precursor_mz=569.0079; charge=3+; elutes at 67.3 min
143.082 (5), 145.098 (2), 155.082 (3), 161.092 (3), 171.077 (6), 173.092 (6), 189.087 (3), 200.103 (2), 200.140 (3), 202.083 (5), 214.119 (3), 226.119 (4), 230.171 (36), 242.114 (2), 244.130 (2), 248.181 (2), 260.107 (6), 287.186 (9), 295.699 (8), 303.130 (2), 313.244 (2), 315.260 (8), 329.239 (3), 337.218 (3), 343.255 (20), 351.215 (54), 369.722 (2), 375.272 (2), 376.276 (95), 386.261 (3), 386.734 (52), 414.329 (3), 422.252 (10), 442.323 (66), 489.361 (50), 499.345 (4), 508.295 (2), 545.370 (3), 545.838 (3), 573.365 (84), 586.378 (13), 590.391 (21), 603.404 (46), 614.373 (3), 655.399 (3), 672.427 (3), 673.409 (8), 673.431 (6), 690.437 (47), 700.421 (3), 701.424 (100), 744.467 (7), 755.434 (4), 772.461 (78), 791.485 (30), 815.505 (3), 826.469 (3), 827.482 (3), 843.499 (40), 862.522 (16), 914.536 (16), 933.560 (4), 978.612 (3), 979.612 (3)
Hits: {"(tmt)-IVMQAAATSNLK(tmt)": "99%"}
PTMs: a TMT 6/10/11-plex tag on the N-terminus and a TMT 6/10/11-plex tag on K12
Chemical formula: C69[13C]8H135N17[15N]2O21S
Mass error: +0.5 ppm
Intensity explained: 81%
Bonds covered: 11 of 11
Measured neutral mass: 1704.002 Da
Identified fragments:
  376.276 y1
  489.361 y2
  603.404 y3
  690.437 y4
  791.485 y5
  862.522 y6
  933.560 y7
  343.255 b1
  442.323 b2
  573.365 b3
  701.424 b4
  772.461 b5
  843.499 b6
  914.536 b7
  586.378 y3-NH3
  672.427 y4-H2O
  673.409 y4-NH3
  755.434 b5-NH3
  826.469 b6-NH3
  315.260 a1
  414.329 a2
  545.370 a3
  673.431 a4
  744.467 a5
  815.505 a6
  143.082 int(AA)
  145.098 int(AT-CO)
  155.082 int(AT-H2O)
  161.092 int(TS-CO)
  171.077 int(TS-H2O)
  173.092 int(AT)
  189.087 int(TS)
  200.103 int(QA)
  202.083 int(SN)
  214.119 int(AAA)
  226.119 int(AAT-H2O)
  244.130 int(AAT)
  260.107 int(MQ)
  303.130 int(TSN)
  230.171 cleaved tag

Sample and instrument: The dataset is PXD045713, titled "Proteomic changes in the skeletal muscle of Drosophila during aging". organism=Drosophila melanogaster. The study asks how the skeletal muscle proteome of Drosophila changes with age, as part of work on the ubiquitin-conjugating enzyme UBE2D/eff in proteostasis. Thoraces from young (1-week) and old (8-week) male w1118 flies (5 biological replicates each) were TMT-labelled, pooled and fractionated, so every run holds all samples. Conditions of this sample: run type: fraction series; strain: w1118; material: thorax (skeletal muscle), male; mixed conditions: age 1 week and 8 weeks; fraction: 15. Proteolysis: trypsin. Spectra from Orbitrap Fusion, fragmentation method HCD.